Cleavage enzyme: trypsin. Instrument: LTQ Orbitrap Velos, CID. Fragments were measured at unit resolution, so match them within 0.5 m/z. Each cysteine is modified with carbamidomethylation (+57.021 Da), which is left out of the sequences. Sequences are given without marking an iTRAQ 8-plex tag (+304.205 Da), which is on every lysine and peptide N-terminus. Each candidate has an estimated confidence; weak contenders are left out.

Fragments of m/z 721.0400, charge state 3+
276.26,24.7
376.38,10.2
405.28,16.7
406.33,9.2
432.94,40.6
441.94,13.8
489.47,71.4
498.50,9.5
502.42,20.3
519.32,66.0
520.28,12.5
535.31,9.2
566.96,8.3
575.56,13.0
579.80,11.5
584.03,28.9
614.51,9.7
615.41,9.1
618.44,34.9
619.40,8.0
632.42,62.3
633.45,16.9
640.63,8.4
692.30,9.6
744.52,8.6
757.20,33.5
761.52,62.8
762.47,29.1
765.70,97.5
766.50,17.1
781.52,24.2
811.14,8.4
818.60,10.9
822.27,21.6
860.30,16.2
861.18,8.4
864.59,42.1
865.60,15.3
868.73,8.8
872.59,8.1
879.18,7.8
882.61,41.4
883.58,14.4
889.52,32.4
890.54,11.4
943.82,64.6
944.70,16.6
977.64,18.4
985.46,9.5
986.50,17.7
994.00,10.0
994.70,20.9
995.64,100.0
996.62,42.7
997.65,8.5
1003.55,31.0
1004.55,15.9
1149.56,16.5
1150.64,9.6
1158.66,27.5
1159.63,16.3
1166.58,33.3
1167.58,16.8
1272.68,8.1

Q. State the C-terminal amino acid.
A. It is arginine (R).

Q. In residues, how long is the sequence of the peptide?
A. Residue count: 15.

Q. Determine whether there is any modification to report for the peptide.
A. No modifications to list.

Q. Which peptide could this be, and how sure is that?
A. ALEYTIYNQELNETR
Match probability: 0.99
Other candidates: n/a

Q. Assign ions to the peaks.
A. 276.26 is y2+, 376.38 is b1+, 405.28 is y3+, 489.47 is b2+, 502.42 is y8++, 519.32 is y4+, 520.28 is y4+ isotope, 579.80 is b7++, 584.03 is y9++, 618.44 is b3+, 619.40 is b3+ isotope, 632.42 is y5+, 633.45 is y5+ isotope, 640.63 is y10++, 761.52 is y6+, 762.47 is y6+ isotope, 765.70 is b10++, 781.52 is b4+, 822.27 is b11++, 864.59 is b5-H2O+, 865.60 is b5-H2O+ isotope, 879.18 is b12++, 882.61 is b5+, 883.58 is b5+ isotope, 889.52 is y7+, 890.54 is y7+ isotope, 943.82 is b13++, 977.64 is b6-H2O+, 986.50 is y8-NH3+, 994.00 is b14++, 995.64 is b6+, 996.62 is b6+ isotope, 1003.55 is y8+, 1004.55 is y8+ isotope, 1149.56 is y9-NH3+, 1150.64 is y9-NH3+ isotope, 1158.66 is b7+, 1159.63 is b7+ isotope, 1166.58 is y9+, 1167.58 is y9+ isotope, 1272.68 is b8+

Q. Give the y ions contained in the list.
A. y2, y3, y4, y5, y6, y7, y8, y9 and y10.

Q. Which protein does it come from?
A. Structural maintenance of chromosomes protein 3 (Smc3, P97690, Rattus norvegicus), residues 222 to 236; it is shared, with other genes numbering 1.